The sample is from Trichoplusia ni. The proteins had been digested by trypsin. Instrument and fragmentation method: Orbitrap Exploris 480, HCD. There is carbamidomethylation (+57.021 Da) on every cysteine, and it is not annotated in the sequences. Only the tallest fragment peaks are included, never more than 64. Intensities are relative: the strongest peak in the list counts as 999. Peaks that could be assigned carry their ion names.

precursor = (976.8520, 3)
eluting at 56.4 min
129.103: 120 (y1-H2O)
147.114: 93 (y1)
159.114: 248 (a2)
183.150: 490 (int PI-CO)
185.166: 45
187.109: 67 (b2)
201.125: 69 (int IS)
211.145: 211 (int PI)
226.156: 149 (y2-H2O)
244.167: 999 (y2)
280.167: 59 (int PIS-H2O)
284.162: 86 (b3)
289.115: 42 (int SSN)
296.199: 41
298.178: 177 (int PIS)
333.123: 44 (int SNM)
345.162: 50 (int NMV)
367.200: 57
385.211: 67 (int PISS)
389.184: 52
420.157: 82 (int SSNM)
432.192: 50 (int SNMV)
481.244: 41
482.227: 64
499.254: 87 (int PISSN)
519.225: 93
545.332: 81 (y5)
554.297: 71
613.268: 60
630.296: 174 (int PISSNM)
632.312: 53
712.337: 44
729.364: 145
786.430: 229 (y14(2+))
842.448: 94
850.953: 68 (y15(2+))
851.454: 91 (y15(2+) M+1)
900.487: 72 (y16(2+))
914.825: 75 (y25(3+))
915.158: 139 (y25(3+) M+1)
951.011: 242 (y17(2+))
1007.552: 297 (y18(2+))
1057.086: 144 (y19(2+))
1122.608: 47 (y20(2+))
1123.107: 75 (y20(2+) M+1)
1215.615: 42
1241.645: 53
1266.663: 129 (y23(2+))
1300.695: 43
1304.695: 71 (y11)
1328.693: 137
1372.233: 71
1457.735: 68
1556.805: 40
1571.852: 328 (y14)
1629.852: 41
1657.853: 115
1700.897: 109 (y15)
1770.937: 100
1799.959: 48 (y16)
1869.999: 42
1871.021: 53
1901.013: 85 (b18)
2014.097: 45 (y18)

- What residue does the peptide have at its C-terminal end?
  Lysine, written K.

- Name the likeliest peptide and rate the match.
  SVPISSNMVITVEPGIYIRPDDTSIPK (99%)